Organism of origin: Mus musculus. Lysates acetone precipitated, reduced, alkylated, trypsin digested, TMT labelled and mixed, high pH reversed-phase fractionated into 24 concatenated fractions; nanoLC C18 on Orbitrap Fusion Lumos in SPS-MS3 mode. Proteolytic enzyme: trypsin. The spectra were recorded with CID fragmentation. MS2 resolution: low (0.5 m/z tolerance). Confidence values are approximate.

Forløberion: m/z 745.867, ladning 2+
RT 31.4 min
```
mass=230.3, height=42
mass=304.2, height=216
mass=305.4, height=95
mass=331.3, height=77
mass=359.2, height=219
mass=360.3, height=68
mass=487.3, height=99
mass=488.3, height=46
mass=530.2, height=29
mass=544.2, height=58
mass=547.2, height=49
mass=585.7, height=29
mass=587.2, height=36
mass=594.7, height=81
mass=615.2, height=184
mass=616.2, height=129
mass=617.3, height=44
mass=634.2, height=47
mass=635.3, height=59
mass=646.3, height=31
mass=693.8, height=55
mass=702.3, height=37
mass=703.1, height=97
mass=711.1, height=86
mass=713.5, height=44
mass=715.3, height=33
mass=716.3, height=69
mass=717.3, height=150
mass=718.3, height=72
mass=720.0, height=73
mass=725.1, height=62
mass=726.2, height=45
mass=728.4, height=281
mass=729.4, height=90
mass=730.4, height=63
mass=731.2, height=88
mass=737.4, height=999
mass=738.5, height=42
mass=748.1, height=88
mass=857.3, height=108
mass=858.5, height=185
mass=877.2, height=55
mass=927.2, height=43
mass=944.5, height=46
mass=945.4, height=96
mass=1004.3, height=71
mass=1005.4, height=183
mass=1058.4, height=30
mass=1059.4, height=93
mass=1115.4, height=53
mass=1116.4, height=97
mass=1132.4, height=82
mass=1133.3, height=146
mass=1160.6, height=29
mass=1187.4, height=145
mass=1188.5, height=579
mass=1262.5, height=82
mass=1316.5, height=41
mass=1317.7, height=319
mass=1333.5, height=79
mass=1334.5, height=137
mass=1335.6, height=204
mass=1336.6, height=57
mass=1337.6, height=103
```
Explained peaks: 304.2 is y2+, 547.2 is y4+, 634.2 is y5+, 1004.3 is y9+, 1132.4 is y10+, 359.2 is b1+, 487.3 is b2+, 544.2 is b3+, 615.2 is b4+, 857.3 is b6+, 944.5 is b7+, 1058.4 is b8+, 1187.4 is b9+, 1316.5 is b10+, 530.2 is y4-NH3+, 858.5 is y7-H2O+, 1115.4 is y10-NH3+, 331.3 is a1+, 587.2 is a4+, 716.3 is a5+, 360.3 is b1+ M+1
Peptide call: (tmt)-EQGAELSNEER
Certainty: 0.99
Modifications: a TMT 6/10/11-plex tag on the N-terminus
Backbone bonds with an ion: 9 of 10
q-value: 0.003
Termini: one end was not made by the enzyme
Order not fixed by the main ion series: E5-L6